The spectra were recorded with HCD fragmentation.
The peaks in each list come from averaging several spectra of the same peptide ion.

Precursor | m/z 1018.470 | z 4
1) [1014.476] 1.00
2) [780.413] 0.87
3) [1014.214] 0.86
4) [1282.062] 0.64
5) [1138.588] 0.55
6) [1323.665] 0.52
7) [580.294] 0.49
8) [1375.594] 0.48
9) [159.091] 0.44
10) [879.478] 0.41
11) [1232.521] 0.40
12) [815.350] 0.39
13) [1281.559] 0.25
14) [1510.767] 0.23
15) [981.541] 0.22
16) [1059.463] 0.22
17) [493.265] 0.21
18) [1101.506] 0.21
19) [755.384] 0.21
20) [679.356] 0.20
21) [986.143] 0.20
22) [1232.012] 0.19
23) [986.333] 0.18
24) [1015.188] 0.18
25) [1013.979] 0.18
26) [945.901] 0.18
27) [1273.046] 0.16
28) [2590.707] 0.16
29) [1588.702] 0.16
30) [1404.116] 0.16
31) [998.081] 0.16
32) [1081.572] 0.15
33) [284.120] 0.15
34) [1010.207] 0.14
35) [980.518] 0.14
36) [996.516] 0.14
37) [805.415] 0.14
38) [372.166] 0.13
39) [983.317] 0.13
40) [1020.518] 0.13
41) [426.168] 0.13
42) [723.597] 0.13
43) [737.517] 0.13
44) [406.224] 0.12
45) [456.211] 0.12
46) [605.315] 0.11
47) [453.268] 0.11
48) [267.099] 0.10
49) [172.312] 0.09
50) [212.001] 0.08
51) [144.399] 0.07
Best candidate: PADTATYYC[+57.0215]ARDMIFNFYFDVWGQGTTVTVSSASTK [high, 90%]
PTMs: carbamidomethylation on C9 | Elemental formula: C183H264N44O58S2 | Calculated monoisotopic mass: 4069.8503 Da | Share of listed intensity explained: 69% | Cleavages seen: 16 of 35
Fragment ions: 159.091 y3-18^2+, 284.120 b3, 372.166 WGQ internal, 406.224 y4, 426.168 YFD internal, 456.211 b5, 493.265 y5, 580.294 y6, 679.356 y7, 755.384 y15^2+, 780.413 y8, 815.350 b14^2+, 879.478 y9, 945.901 b16^2+, 980.518 y10, 1013.979 precursor-18^4+, 1014.214 precursor-17^4+, 1014.476 precursor-17^4+ isotope, 1081.572 y11, 1138.588 y12, 1232.012 b20^2+, 1232.521 b20^2+ isotope, 1273.046 b21-17^2+, 1281.559 b21^2+, 1282.062 b21^2+ isotope, 1323.665 y14